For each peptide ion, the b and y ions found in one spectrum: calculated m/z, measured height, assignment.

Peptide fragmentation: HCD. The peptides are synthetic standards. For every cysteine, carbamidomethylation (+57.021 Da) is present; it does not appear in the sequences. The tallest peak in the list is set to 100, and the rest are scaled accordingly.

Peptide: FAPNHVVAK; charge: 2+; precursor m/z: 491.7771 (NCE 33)
147.1128:17 [y1+]
218.1499:15 [y2+]
219.1128:18 [b2+]
277.1765:2 [y5++]
317.2183:9 [y3+]
334.1979:6 [y6++]
382.7243:100 [y7++]
416.2867:9 [y4+]
418.2429:19 [y8++]
553.3456:21 [y5+]
567.2674:2 [b5+]
666.3358:3 [b6+]
667.3886:19 [y6+]
764.4413:58 [y7+]
835.4785:4 [y8+]
836.4413:2 [b8+]

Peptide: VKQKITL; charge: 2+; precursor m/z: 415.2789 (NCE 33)
132.1019:60 [y1+]
228.1707:30 [b2+]
233.1496:87 [y2+]
299.2078:7 [b5++]
346.2336:4 [y3+]
349.7316:12 [b6++]
356.2292:22 [b3+]
365.7447:100 [y6++]
474.3286:37 [y4+]
484.3242:16 [b4+]
597.4083:17 [b5+]
602.3872:59 [y5+]
698.4559:9 [b6+]
730.4822:52 [y6+]

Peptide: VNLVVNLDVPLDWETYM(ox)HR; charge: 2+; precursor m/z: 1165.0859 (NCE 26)
175.1190:10 [y1+]
214.1186:17 [b2+]
312.1779:8 [y2+]
327.2027:54 [b3+]
426.2711:59 [b4+]
459.2133:9 [y3+]
525.3395:21 [b5+]
622.2766:3 [y4+]
639.3824:12 [b6+]
682.3086:3 [y10++]
723.3243:13 [y5+]
731.8428:3 [y11++]
752.4665:21 [b7+]
852.3669:8 [y6+]
867.4935:38 [b8+]
902.9198:11 [y14++]
952.4540:15 [y15++]
966.5618:39 [b9+]
1001.9882:5 [y16++]
1038.4462:29 [y7+]
1058.5303:6 [y17++]
1115.5516:3 [y18++]
1153.4731:6 [y8+]
1266.5571:2 [y9+]
1291.7256:3 [b12+]
1363.6100:100 [y10+]
1462.6783:17 [y11+]
1577.7053:17 [y12+]
1690.7894:4 [y13+]
1804.8323:5 [y14+]
1903.9008:1 [y15+]

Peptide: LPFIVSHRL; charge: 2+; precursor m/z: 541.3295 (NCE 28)
211.1441:12 [b2+]
288.2030:2 [y2+]
358.2125:20 [b3+]
362.7269:2 [y6++]
425.2619:4 [y3+]
436.2610:11 [y7++]
471.2966:6 [b4+]
475.7822:5 [b8++]
484.7874:100 [y8++]
512.2939:21 [y4+]
570.3650:3 [b5+]
611.3624:38 [y5+]
724.4464:24 [y6+]
871.5148:30 [y7+]
968.5676:6 [y8+]

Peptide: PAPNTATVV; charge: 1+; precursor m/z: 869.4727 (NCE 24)
380.1928:10 [b4+]
481.2405:11 [b5+]
552.2776:40 [b6+]
653.3253:32 [b7+]
701.3828:100 [y7+]
752.3937:81 [b8+]
772.4199:6 [y8+]

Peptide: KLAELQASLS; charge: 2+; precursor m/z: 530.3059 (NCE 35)
106.0499:49 [y1+]
219.1339:55 [y2+]
242.1863:8 [b2+]
278.1787:5 [b5++]
306.1660:3 [y3+]
313.2234:13 [b3+]
342.2080:44 [b6++]
377.2031:2 [y4+]
377.7265:18 [b7++]
421.2425:10 [b8++]
442.2660:29 [b4+]
505.2617:3 [y5+]
555.3501:74 [b5+]
683.4086:67 [b6+]
754.4457:64 [b7+]
841.4778:100 [b8+]
954.5618:11 [b9+]